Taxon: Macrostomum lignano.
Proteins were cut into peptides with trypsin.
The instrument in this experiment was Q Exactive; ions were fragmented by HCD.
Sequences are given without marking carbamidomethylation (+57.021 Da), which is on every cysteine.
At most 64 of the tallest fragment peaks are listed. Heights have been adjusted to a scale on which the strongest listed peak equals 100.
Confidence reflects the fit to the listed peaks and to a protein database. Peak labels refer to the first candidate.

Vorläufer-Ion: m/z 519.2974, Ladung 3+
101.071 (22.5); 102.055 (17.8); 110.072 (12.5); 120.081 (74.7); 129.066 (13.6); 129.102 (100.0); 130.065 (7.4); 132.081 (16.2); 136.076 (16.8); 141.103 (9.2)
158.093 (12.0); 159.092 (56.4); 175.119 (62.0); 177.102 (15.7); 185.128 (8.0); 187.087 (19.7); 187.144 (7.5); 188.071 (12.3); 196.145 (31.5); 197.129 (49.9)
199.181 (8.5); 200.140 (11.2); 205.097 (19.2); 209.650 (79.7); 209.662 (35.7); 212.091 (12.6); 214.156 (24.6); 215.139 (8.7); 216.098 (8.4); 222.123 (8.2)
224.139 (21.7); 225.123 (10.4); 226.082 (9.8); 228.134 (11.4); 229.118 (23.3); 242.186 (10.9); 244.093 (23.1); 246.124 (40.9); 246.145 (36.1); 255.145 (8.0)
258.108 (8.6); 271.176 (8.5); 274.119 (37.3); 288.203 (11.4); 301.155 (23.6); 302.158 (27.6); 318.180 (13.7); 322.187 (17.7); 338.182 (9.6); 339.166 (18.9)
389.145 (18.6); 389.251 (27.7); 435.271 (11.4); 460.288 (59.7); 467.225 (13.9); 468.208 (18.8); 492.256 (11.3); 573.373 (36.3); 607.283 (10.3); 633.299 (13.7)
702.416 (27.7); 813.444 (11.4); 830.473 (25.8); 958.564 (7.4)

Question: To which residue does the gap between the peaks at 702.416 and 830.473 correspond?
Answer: The gap is 128.057, which matches glutamine (Q), residue mass 128.059.

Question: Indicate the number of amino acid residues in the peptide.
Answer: Residue count: 13.

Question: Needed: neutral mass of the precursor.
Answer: Neutral mass: 1554.870 Da; formula: (m/z − 1.00728) × 3.

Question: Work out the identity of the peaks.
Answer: {"175.119": "y1 +R", "288.203": "y2 +L", "389.251": "y3 +T", "460.288": "y4 +A", "573.373": "y5 +L", "702.416": "y6 +E", "830.473": "y7 +Q", "958.564": "y8 +K", "492.256": "b8^2", "158.093": "y1-17", "271.176": "y2-17", "813.444": "y7-17", "224.139": "b2-18", "225.123": "b2-17", "338.182": "b3-18", "339.166": "b3-17", "467.225": "b4-18", "468.208": "b4-17", "101.071": "a1", "214.156": "a2", "102.055": "immonium E"}

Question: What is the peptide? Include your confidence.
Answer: QLNELKQELATLR
Reliability: 99%

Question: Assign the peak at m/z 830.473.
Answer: m/z 830.473, ion y7, the last 7 residues (QELATLR), charge 1+.

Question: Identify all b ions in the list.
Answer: b8.

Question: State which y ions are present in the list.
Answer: y1, y2, y3, y4, y5, y6, y7 and y8.

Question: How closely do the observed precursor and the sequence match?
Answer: The theoretical m/z is 519.2983, which gives an error of -1.7 ppm.